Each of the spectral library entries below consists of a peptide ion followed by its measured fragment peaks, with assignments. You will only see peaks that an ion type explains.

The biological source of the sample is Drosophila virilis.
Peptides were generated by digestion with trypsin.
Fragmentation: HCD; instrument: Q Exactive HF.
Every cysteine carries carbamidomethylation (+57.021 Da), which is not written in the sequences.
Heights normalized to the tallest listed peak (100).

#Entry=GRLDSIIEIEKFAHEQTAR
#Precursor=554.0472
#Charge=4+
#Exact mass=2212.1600
        m/z intensité % attribution
    175.120        11.4          y1
    371.188        10.5        y6^2
    443.900         8.2       y11^3
    475.263         8.9          y4
    529.274        55.7          b5
    544.285        16.0        y9^2
    604.308        17.2          y5
    608.810        32.3       y10^2
    614.360        12.4          a6
    642.357       100.0          b6
    665.346        31.1       y11^2
    729.876        18.7       y12^2
    741.369        10.9          y6
    755.434        10.6          b7
    812.404        32.2          y7
    884.485        17.6          b8
    959.475        17.3          y8
//
Confidence: 99%

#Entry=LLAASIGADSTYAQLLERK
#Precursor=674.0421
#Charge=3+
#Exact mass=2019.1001
        m/z intensité % attribution
    157.134         3.6   int LA-CO
    159.076         2.5      int AS
    173.129        22.6   int SI-CO
    185.129        11.7      int LA
    199.181       100.0          a2
    201.124         4.1      int SI
    212.104         5.7 int AAS-H2O
    227.175        65.1          b2
    230.115        14.1     int AAS
    240.136         2.9 int SIG-H2O
    244.092         3.8     int GAD
    258.146         3.5     int SIG
    298.213        26.0          b3
    303.215        16.2          y2
    432.256         7.4          y3
    438.271         3.1      b5-H2O
    545.339        12.8          y4
    604.836         6.4       y10^2
    658.426        17.8          y5
    662.349         4.9       y11^2
    697.872         6.3       y12^2
    717.377         3.8   y13-H2O^2
    726.379        45.5       y13^2
    773.918         3.4   y14-H2O^2
    782.921        15.3       y14^2
    826.438        28.1       y15^2
    857.522        29.7          y7
    861.949         6.3       y16^2
    888.468         3.8   y17-H2O^2
    897.481        31.4       y17^2
   1020.588        29.8          y8
   1121.635        18.0          y9
   1208.661        24.3         y10
   1323.701        29.5         y11
   1394.746         6.7         y12
   1451.751        53.0         y13
//
Confidence: 99%